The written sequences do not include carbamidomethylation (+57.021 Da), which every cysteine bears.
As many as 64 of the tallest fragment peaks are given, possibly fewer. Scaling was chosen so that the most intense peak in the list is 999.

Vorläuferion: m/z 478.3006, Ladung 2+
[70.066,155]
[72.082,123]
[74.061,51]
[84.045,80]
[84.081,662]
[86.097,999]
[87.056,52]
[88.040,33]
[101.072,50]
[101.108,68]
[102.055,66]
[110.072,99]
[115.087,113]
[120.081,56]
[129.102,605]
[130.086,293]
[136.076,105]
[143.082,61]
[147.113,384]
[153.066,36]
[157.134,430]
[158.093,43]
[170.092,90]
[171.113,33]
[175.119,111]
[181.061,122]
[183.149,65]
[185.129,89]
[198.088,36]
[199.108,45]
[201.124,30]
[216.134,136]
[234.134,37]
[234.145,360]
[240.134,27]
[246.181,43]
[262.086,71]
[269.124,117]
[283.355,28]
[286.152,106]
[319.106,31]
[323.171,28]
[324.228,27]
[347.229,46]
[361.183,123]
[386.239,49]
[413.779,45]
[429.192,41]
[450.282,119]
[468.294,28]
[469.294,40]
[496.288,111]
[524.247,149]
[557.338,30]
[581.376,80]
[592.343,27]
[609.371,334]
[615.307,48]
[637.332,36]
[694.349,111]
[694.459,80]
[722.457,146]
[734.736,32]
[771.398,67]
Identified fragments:
y1 +K: 147.113
y2 +S: 234.145
y3 +L: 347.229
y7++: 413.779
b2 +ER: 286.152
b4 +PI: 496.288
b5 +L: 609.371
b6 +L: 722.457
y1-H2O: 129.102
y1-NH3: 130.086
y2-H2O: 216.134
b2-NH3: 269.124
b4-NH3++: 240.134
b5-NH3: 592.343
a1: 102.055
a4: 468.294
a5: 581.376
a6: 694.459
p-H2O++: 469.294
LS internal: 201.124
PIL internal: 324.228
imm. P: 70.066
imm. E-H2O: 84.045
imm. K-NH3: 84.081
imm. L/I: 86.097
imm. K: 101.108
Candidates, best first:
#1 ERPILLSK [99%]
Mods: none; Monoisotopic mass: 954.5862 Da; Error: +0.5 ppm; Intensity explained: 64%; Bond coverage: 6 of 7; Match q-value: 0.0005; Protein match: Hypoxia up-regulated protein 1 (hyou1, A0A8C4DSY5); Species: Dicentrarchus labrax; Neutral mass: 954.587 Da; Residues the ladder does not order: P3-I4
Another precursor seems to contribute: NM[+15.9949]GLYGER (2+), giving y1 175.119, b2 262.086, b3 319.106, y3 361.183, y4 524.247, y5 637.332, y6 694.349

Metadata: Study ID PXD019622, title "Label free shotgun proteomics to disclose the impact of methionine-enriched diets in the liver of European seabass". Species sampled: Dicentrarchus labrax. Sample details: material: liver; time: 85 days of feeding. Digestion protease: trypsin. What were the spectra measured on? Q Exactive.